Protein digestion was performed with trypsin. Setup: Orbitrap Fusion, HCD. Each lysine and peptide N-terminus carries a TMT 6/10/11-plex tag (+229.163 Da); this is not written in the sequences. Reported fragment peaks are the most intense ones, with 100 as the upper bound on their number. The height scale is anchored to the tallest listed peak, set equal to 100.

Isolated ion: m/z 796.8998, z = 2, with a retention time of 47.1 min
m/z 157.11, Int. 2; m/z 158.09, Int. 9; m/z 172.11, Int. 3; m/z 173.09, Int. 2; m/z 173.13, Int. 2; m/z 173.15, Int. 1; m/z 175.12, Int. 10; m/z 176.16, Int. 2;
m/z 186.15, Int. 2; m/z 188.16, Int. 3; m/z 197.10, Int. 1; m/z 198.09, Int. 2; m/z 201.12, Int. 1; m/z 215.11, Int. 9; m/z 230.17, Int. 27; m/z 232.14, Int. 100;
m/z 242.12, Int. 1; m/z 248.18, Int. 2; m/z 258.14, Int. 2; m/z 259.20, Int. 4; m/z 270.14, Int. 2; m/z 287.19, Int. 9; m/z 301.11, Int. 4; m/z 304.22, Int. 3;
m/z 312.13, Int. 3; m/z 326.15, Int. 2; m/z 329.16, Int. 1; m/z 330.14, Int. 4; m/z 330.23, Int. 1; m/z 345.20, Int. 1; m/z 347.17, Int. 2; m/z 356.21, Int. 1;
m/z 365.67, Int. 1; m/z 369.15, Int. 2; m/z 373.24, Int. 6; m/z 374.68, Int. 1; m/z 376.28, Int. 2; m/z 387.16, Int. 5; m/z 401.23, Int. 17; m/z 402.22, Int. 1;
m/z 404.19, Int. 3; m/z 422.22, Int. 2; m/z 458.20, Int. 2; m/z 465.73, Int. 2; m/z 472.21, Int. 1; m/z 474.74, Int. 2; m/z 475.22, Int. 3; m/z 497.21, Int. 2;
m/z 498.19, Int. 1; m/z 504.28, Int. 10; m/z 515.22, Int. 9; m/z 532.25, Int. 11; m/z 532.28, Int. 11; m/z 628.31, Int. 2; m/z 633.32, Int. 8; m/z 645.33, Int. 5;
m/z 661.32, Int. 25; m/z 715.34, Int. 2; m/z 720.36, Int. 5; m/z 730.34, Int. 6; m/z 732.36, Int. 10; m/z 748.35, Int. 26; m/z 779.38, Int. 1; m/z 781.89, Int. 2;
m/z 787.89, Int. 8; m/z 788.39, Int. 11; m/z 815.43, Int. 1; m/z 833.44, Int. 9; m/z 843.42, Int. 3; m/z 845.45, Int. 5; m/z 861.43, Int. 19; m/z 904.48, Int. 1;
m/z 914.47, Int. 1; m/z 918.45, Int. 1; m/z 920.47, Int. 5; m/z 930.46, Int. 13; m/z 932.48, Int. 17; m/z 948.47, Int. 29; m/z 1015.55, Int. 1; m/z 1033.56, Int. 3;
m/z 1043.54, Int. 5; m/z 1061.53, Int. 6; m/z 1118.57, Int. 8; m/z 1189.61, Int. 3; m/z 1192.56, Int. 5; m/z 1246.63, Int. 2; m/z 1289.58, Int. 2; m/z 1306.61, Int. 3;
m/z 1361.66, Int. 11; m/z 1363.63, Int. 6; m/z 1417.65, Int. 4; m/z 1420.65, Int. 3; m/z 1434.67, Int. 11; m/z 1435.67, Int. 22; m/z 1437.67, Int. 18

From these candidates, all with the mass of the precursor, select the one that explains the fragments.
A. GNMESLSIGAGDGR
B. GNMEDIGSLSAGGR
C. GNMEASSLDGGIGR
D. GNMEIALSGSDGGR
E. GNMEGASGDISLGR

A.

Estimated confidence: near certain
Fragment assignments:
| m/z | ion |
|---|---|
| 232.14 | y2 |
| 948.47 | b7 |
| 230.17 | intact tag |
| 748.35 | b5 |
| 661.32 | b4 |
| 861.43 | b6 |
| 932.48 | y10 |
| 401.23 | b2 |
| 930.46 | b7-H2O |
| 532.28 | b3 |
| 532.25 | y6 |
| 1361.66 | b12 |
| 788.39 | parent-NH3^2 |
| 504.28 | a3 |
| 732.36 | y8 |
| 175.12 | y1 |
| 833.44 | a6 |
| 287.19 | b1 |
| 515.22 | y6-NH3 |
| 215.11 | y2-NH3 |
| 158.09 | y1-NH3 |
| 787.89 | parent-H2O^2 |
| 633.32 | a4 |
| 1118.57 | b9 |
| 373.24 | a2 |
| 730.34 | b5-H2O |
| 645.33 | y7 |
| 720.36 | a5 |
| 1192.56 | y12 |
| 845.45 | y9 |
| 1043.54 | b8-H2O |
| 920.47 | a7 |
| 387.16 | y4-NH3 |
| 330.14 | y3-NH3 |
| 301.11 | internal-GAGD |
| 259.20 | a1 |
| 1306.61 | y13 |
| 475.22 | y5 |
| 843.42 | b6-H2O |
| 1189.61 | b10 |
| 404.19 | y4 |
| 458.20 | y5-NH3 |
| 347.17 | y3 |
| 628.31 | y7-NH3 |
| 1289.58 | y13-NH3 |
| 258.14 | internal-SIG |
| 157.11 | y1-H2O |
| 715.34 | y8-NH3 |
| 173.13 | internal-SL-CO |
| 1246.63 | b11 |
| 201.12 | internal-SL |
| 914.47 | y10-H2O |
| 329.16 | y3-H2O |